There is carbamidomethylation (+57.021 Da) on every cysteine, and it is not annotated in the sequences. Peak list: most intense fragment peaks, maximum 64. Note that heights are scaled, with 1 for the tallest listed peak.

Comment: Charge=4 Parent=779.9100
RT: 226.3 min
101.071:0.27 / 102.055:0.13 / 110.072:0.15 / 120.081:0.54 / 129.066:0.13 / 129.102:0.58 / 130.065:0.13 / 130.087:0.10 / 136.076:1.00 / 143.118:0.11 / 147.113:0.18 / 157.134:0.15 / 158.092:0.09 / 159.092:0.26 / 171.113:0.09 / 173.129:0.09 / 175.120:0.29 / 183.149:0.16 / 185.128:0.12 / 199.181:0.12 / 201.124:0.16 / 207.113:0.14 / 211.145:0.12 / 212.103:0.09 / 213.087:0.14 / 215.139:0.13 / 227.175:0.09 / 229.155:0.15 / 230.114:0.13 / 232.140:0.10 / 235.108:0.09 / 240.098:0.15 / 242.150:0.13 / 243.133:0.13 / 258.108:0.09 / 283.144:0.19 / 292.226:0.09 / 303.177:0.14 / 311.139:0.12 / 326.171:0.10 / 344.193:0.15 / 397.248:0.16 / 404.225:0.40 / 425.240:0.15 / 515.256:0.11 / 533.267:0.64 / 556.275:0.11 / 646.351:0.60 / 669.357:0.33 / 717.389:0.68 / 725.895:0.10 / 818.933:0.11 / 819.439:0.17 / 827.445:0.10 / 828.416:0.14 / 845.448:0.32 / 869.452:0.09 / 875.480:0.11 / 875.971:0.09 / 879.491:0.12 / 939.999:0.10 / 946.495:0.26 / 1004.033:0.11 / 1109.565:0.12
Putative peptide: KSQPDLPISKIDQWLEQYTQAIETAGR at M+1
ID confidence: probable, 90%
Molecular formula: C138H219N37O45
Theoretical neutral mass: 3114.5986 Da
Cleavages seen: 18 of 26
Protein: Lymphocyte-specific protein 1 (LSP1, P33241)
Organism: Homo sapiens
Order not shown by the fragments: K1-Q3, P4-D5, P7-I8, S9-Q13
Identified fragments:
Q immonium	101.07
E immonium	102.06
internal-AG	129.07
Y immonium	136.08
internal-AI-28	157.13
y1-17	158.09
W immonium	159.09
internal-IS-28	173.13
y1	175.12
internal-LP-28	183.15
internal-AI	185.13
internal-IS	201.12
internal-LP	211.15
internal-TQ-18	212.10
internal-PD	213.09
internal-LE-28	215.14
internal-TQ	230.11
y2	232.14
internal-EQ-18	240.10
internal-LE	243.13
internal-EQ	258.11
y3	303.18
internal-PDL	326.17
b3	344.19
y4	404.23
y5-18	515.26
y5	533.27
b5	556.28
y6	646.35
b6	669.36
y7	717.39
b13^2+	725.90
b14^2+	818.93
b14^2+ M+1	819.44
y8-18	827.45
y8-17	828.42
y8	845.45
b15^2+	875.48
b8	879.49
b16^2+	940.00
y9	946.50
b17^2+	1004.03
y10	1109.57

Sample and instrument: Source species: Homo sapiens. The protease here was trypsin. Fragmentation used: HCD.